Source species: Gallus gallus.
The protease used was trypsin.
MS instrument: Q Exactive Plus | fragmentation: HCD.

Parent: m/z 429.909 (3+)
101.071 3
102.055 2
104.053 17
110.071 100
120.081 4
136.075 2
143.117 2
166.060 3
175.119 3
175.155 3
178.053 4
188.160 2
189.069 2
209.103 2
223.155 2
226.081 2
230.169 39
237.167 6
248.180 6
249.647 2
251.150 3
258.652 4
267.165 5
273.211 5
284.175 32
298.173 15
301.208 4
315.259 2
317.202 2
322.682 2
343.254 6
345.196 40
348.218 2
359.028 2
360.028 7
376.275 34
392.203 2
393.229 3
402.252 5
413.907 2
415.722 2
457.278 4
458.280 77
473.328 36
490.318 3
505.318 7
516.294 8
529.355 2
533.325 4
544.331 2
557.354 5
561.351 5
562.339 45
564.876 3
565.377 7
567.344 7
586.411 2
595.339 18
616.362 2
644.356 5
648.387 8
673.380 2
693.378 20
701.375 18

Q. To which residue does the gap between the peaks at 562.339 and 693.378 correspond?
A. Subtraction gives 131.039, which matches the residue mass of methionine (M) (131.040).

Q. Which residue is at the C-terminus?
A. Lysine [K].

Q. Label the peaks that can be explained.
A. 376.28 is y1 +K(+229.16) | 505.32 is y2 +E | 562.34 is y3 +G | 693.38 is y4 +M | 415.72 is y5(2+) +H | 345.20 is b1 +(+229.16)-D | 458.28 is b2 +L | 595.34 is b3 +H | 298.17 is b3(2+) | 392.20 is b5(2+) +MG | 544.33 is y3-18 | 317.20 is a1 | 567.34 is a3 | 644.36 is prec(2+) | 189.07 is int(MG) | 223.16 is int(LH-28) | 251.15 is int(LH) | 102.06 is immonium E | 104.05 is immonium M | 110.07 is immonium H | 230.17 is whole tag

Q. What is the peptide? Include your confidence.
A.
1) (+229.16)-DLHMGEK(+229.16)	0.99

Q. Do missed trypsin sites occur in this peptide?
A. None were missed.

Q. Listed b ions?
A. b1, b2, b3 and b5.

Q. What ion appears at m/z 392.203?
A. That's b5(2+) at m/z 392.203, in other words the first 5 residues (DLHMG), charge 2+.